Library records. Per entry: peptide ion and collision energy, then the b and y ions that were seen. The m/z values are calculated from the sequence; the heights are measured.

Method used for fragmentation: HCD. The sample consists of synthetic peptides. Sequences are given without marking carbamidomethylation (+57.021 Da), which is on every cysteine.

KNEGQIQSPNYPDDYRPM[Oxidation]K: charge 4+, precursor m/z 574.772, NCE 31
147.113 9 y1
243.145 5 b2
279.138 9 b5++
294.148 4 y2
335.680 10 b6++
355.686 39 y5++
372.188 6 b3
391.201 11 y3
399.709 7 b7++
413.200 8 y6++
429.209 7 b4
443.225 12 b8++
471.215 38 y11+++
500.226 7 y12+++
519.240 58 y8++
557.268 100 b5
600.771 31 y9++
657.793 19 y10++
670.352 55 b6
685.314 4 y17+++
706.319 81 y11++
710.365 20 y5
749.835 50 y12++
798.410 16 b7
825.392 9 y6
885.442 9 b8
940.419 6 y7
1037.472 88 y8
1200.535 13 y9
1314.578 4 y10

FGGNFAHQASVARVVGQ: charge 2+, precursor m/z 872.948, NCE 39
147.076 28 y1
204.098 15 y2
205.097 28 b2
262.119 27 b3
303.166 4 y3
376.162 35 b4
402.235 3 y4
523.230 14 b5
558.336 11 y5
576.318 9 y11++
594.267 9 b6
629.373 19 y6
672.334 13 b13++
728.441 13 y7
731.326 18 b7
771.402 2 b15++
799.913 1 b16++
815.473 44 y8
859.385 9 b8
886.510 100 y9
930.422 4 b9
1014.569 84 y10
1017.454 4 b10
1151.628 63 y11
1222.665 32 y12
1369.734 6 y13
1540.798 1 y15

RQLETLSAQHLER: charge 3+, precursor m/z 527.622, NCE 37
175.119 40 y1
264.150 4 b4++
277.656 36 y4++
285.167 10 b2
304.162 24 y2
314.674 8 b5++
341.685 3 y5++
377.204 8 y6++
398.251 23 b3
414.732 7 b7++
417.246 62 y3
420.720 14 y7++
450.251 2 b8++
477.262 2 y8++
527.294 68 b4
554.305 95 y4
582.810 4 b10++
628.341 100 b5
682.363 42 y5
703.873 2 b12++
741.425 35 b6
753.400 39 y6
828.457 26 b7
840.432 73 y7
899.495 21 b8
953.516 8 y8
1027.553 22 b9
1054.564 4 y9
1183.607 1 y10

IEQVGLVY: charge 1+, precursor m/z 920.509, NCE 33
182.081 2 y1
243.134 34 b2
281.150 11 y2
371.193 100 b3
470.261 14 b4
527.282 41 b5
550.324 2 y5
640.366 22 b6
678.382 1 y6
739.435 6 b7

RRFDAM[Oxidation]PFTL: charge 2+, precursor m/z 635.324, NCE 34
233.150 45 y2
313.210 18 b2
323.675 18 b5++
397.192 45 b6++
445.719 18 b7++
477.271 64 y4
519.253 36 b8++
569.777 18 b9++
575.305 100 b4
646.342 9 b5

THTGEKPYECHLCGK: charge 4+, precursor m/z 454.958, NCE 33
147.113 10 y1
204.134 22 y2
239.114 100 b2
307.658 8 y5++
340.162 15 b3
364.165 51 y3
376.190 2 b7++
387.673 18 y6++
388.504 54 y9+++
397.183 8 b4
431.202 2 y10+++
447.528 2 b11+++
452.194 9 y7++
457.722 1 b8++
477.249 41 y4
493.224 9 y12+++
526.226 17 b5
526.906 28 y13+++
533.726 45 y8++
557.573 2 b14+++
572.592 4 y14+++
582.252 88 y9++
602.259 2 b10++
614.308 19 y5
646.300 6 y10++
654.321 5 b6
670.788 4 b11++
710.821 1 y11++
739.332 6 y12++
774.339 20 y6
789.856 1 y13++
903.381 21 y7
1066.444 14 y8
1163.497 8 y9

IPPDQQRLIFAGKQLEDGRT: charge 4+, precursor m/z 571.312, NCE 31
211.144 14 b2
333.188 16 y3
409.704 2 y7++
448.215 7 y4
473.751 2 y8++
474.767 2 b8++
502.262 3 y9++
531.635 3 b14+++
535.302 2 y14+++
537.781 2 y10++
577.258 12 y5
611.315 3 y11++
620.674 5 y16+++
659.017 3 y17+++
690.342 14 y6
691.368 100 y18+++
723.719 24 y19+++
724.399 24 y13++
818.400 7 y7

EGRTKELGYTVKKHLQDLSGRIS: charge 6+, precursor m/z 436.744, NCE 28
106.050 12 y1
110.071 5 imm H
219.134 2 y2
260.148 10 y5++
343.172 1 b3
351.182 5 b6++
375.235 6 y3
407.725 4 b7++
432.257 100 y4
494.291 2 y13+++
497.616 1 b13+++
517.767 4 b9++
519.289 55 y5
543.302 5 b14+++
563.304 2 y10++
568.291 4 b10++
572.315 6 b5
580.997 3 b15+++
582.328 2 y15+++
617.825 2 b11++
623.683 4 b16+++
627.352 1 y11++
632.373 9 y6
662.025 13 b17+++
681.872 1 b12++
701.358 2 b6

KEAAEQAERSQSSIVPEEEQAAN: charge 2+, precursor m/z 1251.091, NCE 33
133.061 7 y1
204.098 5 y2
258.145 3 b2
275.135 3 y3
329.182 5 b3
403.194 13 y4
532.236 5 y5
657.320 4 b6
661.279 4 y6
701.831 8 b13++
728.357 4 b7
758.374 18 b14++
807.908 33 b15++
856.434 4 b16++
857.400 4 b8
887.374 100 y8
920.955 6 b17++
985.477 9 b18++
986.443 14 y9
1013.501 6 b9
1049.998 9 b19++
1100.533 7 b10
1114.027 14 b20++
1149.546 17 b21++
1185.064 16 b22++
1228.592 7 b11
1315.624 3 b12
1402.656 3 b13
1515.740 6 b14
1614.808 18 b15

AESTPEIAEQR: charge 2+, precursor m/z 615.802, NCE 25
175.119 2 y1
201.087 37 b2
288.119 7 b3
303.178 6 y2
389.167 9 b4
421.722 63 y7++
432.220 5 y3
472.246 10 y8++
503.257 16 y4
515.762 3 y9++
580.283 1 y10++
616.341 7 y5
728.346 1 b7
745.384 4 y6
842.437 100 y7
943.484 6 y8
1030.516 22 y9

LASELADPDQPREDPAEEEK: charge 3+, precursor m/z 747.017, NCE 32
147.113 7 y1
185.128 22 b2
272.160 8 b3
276.155 7 y2
401.203 10 b4
405.198 5 y3
514.287 2 b5
534.241 3 y4
600.281 4 y10++
664.310 13 y11++
700.351 2 b7
702.330 37 y6
721.823 2 y12++
770.350 100 y13++
827.863 20 y14++
863.382 34 y15++
919.924 23 y16++
984.445 6 y17++
1027.961 18 y18++
1063.480 6 y19++
1137.542 6 b11
1199.554 6 y10
1327.612 2 y11
1539.692 4 y13